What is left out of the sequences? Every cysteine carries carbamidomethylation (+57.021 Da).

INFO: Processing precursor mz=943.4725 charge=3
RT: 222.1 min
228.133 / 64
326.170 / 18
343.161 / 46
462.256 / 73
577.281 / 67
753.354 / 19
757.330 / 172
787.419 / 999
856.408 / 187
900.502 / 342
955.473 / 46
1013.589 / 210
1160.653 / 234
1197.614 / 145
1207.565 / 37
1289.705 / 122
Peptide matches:
- GVEEQDVVVQVDNQEFLLPIDSIDK - high, 90%
Precursor mass error: -6.0 ppm
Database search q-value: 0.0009
From protein: Ribosome maturation factor RimP (rimP, Q88DV5)
Order taken from the database: G1-V7, Q10-Q14, P19-I20, S22-K25
Peak assignments: 787.419 is y7, 900.502 is y8, 1160.653 is y10, 1013.589 is y9, 856.408 is b8, 757.330 is b7, 1289.705 is y11, 462.256 is y4, 577.281 is y5, 228.133 is int. VQ, 343.161 is int. QDV, 955.473 is b9, 326.170 is int. PID

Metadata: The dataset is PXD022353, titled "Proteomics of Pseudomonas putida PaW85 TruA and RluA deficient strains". The sample analysed here came from Pseudomonas putida KT2440. Peptides were produced with trypsin as the protease. What were the spectra measured on? LTQ Orbitrap XL.